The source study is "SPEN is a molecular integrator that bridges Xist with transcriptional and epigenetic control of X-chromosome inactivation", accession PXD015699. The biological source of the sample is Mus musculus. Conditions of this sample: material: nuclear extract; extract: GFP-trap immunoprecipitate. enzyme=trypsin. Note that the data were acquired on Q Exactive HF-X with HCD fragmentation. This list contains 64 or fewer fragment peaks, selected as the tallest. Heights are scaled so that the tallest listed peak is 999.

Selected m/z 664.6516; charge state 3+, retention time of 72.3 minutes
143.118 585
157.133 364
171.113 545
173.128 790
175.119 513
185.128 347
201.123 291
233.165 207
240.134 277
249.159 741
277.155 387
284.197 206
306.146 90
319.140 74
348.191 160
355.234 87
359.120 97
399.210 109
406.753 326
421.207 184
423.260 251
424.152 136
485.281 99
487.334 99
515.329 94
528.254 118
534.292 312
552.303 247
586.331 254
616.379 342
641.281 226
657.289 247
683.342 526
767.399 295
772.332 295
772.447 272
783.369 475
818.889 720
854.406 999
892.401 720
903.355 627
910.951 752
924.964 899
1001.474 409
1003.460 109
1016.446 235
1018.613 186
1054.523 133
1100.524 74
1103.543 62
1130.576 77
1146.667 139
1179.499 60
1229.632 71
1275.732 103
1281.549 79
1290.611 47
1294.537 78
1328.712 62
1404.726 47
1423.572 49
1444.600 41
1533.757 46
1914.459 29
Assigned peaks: 240.134: b2-H2O | 421.207: b3 | 423.260: y3 | 534.292: b4 | 552.303: y4 | 683.342: y5 | 892.401: b7 | 1001.474: y8
Ranking:
#1 KEYLNEDVNGFMEYLK, 90%
Modified residues: none | Molecular formula: C90H134N20O29S | Calculated mass: 1990.9346 Da | Protein's organism: Mus musculus | Observed mass: 1990.933 Da | Residues the ladder does not order: K1-Y3, N5-D7, N9-F11, Y14-K16